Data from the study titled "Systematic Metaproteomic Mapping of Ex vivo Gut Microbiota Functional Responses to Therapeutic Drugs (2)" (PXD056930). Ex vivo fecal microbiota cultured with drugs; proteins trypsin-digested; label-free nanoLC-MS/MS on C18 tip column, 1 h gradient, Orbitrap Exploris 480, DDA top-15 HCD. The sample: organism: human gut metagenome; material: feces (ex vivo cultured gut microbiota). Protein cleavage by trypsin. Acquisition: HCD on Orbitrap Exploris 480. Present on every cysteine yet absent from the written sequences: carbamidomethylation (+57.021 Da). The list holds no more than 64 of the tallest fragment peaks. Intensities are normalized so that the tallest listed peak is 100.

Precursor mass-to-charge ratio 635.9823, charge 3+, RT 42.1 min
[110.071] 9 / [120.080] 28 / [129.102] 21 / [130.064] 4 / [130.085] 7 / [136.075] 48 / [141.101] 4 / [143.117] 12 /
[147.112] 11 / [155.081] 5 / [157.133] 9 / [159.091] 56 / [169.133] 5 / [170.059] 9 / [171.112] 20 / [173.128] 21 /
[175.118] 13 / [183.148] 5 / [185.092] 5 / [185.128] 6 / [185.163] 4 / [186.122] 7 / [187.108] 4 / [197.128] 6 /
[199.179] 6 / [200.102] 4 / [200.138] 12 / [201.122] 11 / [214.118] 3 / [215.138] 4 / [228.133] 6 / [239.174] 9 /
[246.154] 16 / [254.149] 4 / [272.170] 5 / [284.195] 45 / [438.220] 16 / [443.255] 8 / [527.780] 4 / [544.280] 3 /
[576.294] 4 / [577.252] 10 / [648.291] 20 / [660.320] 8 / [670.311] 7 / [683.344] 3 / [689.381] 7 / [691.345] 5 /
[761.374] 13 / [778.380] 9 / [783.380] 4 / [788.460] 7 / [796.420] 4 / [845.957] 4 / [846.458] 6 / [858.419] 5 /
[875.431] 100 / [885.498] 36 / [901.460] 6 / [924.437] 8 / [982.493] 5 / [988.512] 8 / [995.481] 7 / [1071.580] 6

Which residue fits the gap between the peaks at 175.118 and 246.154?
Gap of 71.036 observed, consistent with residue mass 71.037 for alanine (A).

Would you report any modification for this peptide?
Negative.

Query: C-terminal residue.
The residue is arginine (R).

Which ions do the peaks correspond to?
136.075	imm(Y)
175.118	y(1)
200.138	a(2)
228.133	b(2)
246.154	y(2)
577.252	y(5)
648.291	y(6)
670.311	b(6)
761.374	y(7)
924.437	y(8)
982.493	b(9)
995.481	y(9)

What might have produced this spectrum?
NLNEQALQAYLASEDAR, probability 0.99
Likely also present: SIWPVLEQATK (2+), giving y(1) 147.112, b(2) 201.122, y(5) 576.294, y(6) 689.381, y(8) 885.498, y(9) 1071.580